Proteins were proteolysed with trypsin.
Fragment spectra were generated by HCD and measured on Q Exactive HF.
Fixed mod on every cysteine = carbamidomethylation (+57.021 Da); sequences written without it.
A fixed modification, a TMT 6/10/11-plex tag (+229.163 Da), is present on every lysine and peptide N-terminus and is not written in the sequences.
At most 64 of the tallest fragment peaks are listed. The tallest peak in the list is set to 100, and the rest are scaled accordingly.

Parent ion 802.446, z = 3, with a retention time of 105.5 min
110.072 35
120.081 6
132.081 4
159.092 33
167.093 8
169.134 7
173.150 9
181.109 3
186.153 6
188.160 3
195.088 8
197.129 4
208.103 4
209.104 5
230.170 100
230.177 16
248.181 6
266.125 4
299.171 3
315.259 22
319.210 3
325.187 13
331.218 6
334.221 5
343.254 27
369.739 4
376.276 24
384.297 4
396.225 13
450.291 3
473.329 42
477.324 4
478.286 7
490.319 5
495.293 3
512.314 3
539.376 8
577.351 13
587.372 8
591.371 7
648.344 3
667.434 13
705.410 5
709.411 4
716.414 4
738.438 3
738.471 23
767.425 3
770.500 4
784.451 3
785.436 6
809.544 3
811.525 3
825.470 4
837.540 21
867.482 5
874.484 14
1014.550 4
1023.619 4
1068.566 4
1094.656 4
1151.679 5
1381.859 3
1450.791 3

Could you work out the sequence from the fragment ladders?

A precursor at m/z 802.446 with charge 3+ means a neutral mass of 2404.316 Da.

y-ion ladder, read starting at the C-terminus, from H2O plus a proton (19.018):
y1 376.276: +357.258 = K(+229.16)
y2 473.329: +97.053 = P
y3 587.372: +114.043 = N
y4 716.414: +129.042 = E
y6 874.484: +158.070 = possibly A + S, or G + T (order not shown)
y8 1068.566: +194.082 = possibly G + H (order not shown)
From the last y ion to the whole peptide (MH+): 1336.76 = an open gap

b series, read from the N-terminus, starting from a proton (1.007):
b1 343.254: +342.247 = L/I with the terminal +229.16
b3 539.376: +196.122 = possibly P + V (order not shown)
b4 667.434: +128.058 = Q
b5 738.471: +71.037 = A
b6 837.540: +99.069 = V
b7 1023.619: +186.079 = W
b8 1094.656: +71.037 = A
b9 1151.679: +57.023 = G

Given the precursor mass, the b ion at 1151.679 and the y ion at 1068.566 break bonds that are 186.09 apart: W

Result: L[196.122]QAVWAGW[194.082][158.070]ENPK, incomplete where a mass is shown. L is written for L/I.

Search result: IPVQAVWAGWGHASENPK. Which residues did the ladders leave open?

The gap of 196.122 is PV, calculated 196.121.
The gap of 194.082 is GH, calculated 194.080.
The gap of 158.070 is AS, calculated 158.069.
The peptide's calculated mass is 2404.306 Da.

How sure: secure
Fragment ions: y1 at 376.276, y2 at 473.329, y3 at 587.372, y4 at 716.414, y6 at 874.484, y8 at 1068.566, b1 at 343.254, b3 at 539.376, b4 at 667.434, b5 at 738.471, b6 at 837.540, b7 at 1023.619, b8 at 1094.656, b9 at 1151.679, y5-H2O at 785.436, a1 at 315.259, a6 at 809.544, internal GH-CO at 167.093, internal PV-CO at 169.134, internal HA-CO at 181.109, internal GH at 195.088, internal PV at 197.129, internal HA at 209.104, internal GHA at 266.125, internal VQA at 299.171, internal PVQ at 325.187, internal PVQA at 396.225, internal PVQAV at 495.293, H immonium at 110.072, W immonium at 159.092, tag ion at 230.170